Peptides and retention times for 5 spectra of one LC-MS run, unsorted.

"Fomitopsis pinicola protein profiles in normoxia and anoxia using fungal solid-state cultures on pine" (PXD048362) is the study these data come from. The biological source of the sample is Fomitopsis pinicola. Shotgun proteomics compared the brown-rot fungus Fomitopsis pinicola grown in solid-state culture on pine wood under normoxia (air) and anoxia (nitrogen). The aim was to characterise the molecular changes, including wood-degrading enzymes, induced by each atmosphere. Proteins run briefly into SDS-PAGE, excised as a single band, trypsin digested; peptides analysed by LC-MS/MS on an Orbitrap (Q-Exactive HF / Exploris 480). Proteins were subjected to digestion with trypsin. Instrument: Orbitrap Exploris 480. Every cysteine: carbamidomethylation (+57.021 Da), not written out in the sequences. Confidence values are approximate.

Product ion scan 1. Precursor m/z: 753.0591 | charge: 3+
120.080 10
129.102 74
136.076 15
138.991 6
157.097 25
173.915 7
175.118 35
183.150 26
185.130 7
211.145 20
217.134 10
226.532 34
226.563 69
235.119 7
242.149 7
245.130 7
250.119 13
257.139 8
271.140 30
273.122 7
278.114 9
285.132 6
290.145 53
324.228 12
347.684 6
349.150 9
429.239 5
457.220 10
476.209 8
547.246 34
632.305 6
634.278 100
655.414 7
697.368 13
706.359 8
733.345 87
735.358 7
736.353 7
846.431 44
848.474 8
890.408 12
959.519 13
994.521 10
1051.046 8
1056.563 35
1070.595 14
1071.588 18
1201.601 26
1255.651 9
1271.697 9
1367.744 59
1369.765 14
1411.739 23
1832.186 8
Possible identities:
* GVNYATFHPTLPLIVSAADDR: confident, 99%
Marked peaks: 634.278 [y6] | 733.345 [y7] | 129.102 [a2] | 1367.744 [y13] | 290.145 [y2] | 846.431 [y8] | 175.118 [y1] | 1056.563 [y10] | 547.246 [y5] | 271.140 [b3] | 183.150 [internal LP-CO] | 1201.601 [b11] | 157.097 [b2] | 1411.739 [b13] | 211.145 [internal LP] | 136.076 [imm(Y)] | 250.119 [internal NY-CO] | 959.519 [y9] | 697.368 [b13-H2O^2+] | 324.228 [internal LPL] | 890.408 [b8] | 457.220 [internal ATFH] | 120.080 [imm(F)] | 349.150 [internal NYA] | 278.114 [internal NY] | 1051.046 [y19^2+] | 257.139 [internal FH-CO] | 476.209 [y4] | 235.119 [internal HP] | 273.122 [y2-NH3] | 285.132 [internal FH]
Retention time: 80.5 min

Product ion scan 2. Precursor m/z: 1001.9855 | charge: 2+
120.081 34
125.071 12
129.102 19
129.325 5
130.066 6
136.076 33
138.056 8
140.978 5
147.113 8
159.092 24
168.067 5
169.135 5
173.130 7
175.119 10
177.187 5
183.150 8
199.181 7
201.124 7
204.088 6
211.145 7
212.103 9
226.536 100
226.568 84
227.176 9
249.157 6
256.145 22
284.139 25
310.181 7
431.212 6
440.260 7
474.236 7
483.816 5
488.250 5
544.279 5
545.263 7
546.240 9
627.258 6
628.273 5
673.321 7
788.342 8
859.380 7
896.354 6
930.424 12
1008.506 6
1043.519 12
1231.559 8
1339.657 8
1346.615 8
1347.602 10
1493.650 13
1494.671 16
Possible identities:
* LLPWFDGMLAADEAYYK: confident, 99%
Marked peaks: 120.081 [imm(F)] | 136.076 [imm(Y)] | 159.092 [imm(W)] | 129.102 [y1-H2O] | 1493.650 [y13] | 930.424 [y8] | 1043.519 [y9] | 227.176 [b2] | 546.240 [internal PWFD] | 147.113 [y1] | 1346.615 [y12] | 788.342 [y6] | 1231.559 [y11] | 310.181 [y2] | 673.321 [y5] | 199.181 [a2] | 859.380 [y7] | 431.212 [internal PWF] | 544.279 [y4]
Retention time: 98.7 min

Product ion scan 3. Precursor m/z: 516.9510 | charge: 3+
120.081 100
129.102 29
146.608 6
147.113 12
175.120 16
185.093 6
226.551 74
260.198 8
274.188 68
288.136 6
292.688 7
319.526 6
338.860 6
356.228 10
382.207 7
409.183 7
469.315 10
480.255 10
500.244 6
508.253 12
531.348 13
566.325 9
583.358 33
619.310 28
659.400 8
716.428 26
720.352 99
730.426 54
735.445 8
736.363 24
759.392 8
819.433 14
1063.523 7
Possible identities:
* KGVAINFVTTEDVR: confident, 99%
Marked peaks: 120.081 [imm(F)] | 720.352 [y6] | 274.188 [y2] | 730.426 [b7] | 583.358 [b6] | 619.310 [y5] | 175.120 [y1] | 819.433 [y7] | 469.315 [b5] | 356.228 [b4] | 566.325 [b6-NH3] | 1063.523 [y9-NH3] | 500.244 [y4-H2O]
Retention time: 48.5 min

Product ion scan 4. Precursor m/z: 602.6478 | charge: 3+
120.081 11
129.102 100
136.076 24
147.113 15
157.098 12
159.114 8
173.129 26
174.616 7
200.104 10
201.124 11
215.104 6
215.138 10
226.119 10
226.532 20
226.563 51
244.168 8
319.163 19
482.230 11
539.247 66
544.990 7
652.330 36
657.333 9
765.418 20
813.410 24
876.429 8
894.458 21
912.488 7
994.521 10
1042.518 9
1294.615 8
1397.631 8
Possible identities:
* GVINKGDEVEIIGYGDK: confident, 99%
Marked peaks: 129.102 [a2] | 539.247 [y5] | 652.330 [y6] | 136.076 [imm(Y)] | 813.410 [b8] | 894.458 [y8] | 765.418 [y7] | 319.163 [y3] | 147.113 [y1] | 157.098 [b2] | 482.230 [y4] | 1294.615 [y12] | 912.488 [b9]
Retention time: 50.1 min

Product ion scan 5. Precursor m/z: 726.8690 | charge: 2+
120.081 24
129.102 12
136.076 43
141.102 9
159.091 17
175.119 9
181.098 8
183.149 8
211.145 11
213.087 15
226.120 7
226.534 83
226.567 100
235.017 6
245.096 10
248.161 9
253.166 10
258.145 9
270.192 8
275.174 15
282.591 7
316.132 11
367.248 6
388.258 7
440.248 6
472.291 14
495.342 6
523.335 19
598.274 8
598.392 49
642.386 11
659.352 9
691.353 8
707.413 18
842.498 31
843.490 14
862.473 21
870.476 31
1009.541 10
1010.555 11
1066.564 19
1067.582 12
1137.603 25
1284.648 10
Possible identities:
* APM[+15.9949]AGFGYGLPLSR: confident, 99%
Marked peaks: 136.076 [imm(Y)] | 1137.603 [y11] | 120.081 [imm(F)] | 862.473 [y8] | 1066.564 [y10] | 472.291 [y4] | 316.132 [b3] | 642.386 [y6] | 1284.648 [y12] | 1009.541 [y9] | 659.352 [y13-CH4SO^2+] | 141.102 [a2] | 175.119 [y1] | 691.353 [y13^2+]
Retention time: 67.5 min